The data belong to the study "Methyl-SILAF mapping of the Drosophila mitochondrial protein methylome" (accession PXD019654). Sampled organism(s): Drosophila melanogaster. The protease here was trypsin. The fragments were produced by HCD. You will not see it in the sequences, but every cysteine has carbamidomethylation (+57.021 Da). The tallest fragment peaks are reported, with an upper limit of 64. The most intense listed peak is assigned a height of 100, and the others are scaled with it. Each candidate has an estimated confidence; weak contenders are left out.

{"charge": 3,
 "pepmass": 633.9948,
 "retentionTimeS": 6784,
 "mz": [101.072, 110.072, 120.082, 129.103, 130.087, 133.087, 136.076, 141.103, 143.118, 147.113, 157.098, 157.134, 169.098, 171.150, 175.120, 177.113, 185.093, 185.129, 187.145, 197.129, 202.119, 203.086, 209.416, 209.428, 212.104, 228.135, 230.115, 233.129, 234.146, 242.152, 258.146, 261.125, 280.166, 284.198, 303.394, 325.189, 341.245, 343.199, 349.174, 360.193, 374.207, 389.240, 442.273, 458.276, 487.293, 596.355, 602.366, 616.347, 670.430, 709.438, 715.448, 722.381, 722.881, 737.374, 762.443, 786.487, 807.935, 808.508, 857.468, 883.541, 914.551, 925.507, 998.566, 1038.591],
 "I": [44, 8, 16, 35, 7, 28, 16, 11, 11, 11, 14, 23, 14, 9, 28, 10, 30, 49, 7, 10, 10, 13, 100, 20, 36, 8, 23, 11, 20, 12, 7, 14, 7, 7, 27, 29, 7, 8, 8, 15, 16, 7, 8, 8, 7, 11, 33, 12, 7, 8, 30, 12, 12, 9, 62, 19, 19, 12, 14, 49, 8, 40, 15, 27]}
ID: MAIQEGNSADPAINSLLR, probability 90%
PTMs: none; Monoisotopic mass: 1898.9520 Da; Explained intensity: 20%; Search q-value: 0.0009; Stretches of unproven order: M1-A2, I3-A9, N14-L17
Fragment assignments: [(175.12, "y1"), (602.37, "y5"), (715.45, "y6"), (786.49, "y7"), (883.54, "y8"), (442.27, "y8^2"), (998.57, "y9"), (203.09, "b2"), (101.07, "immonium Q")]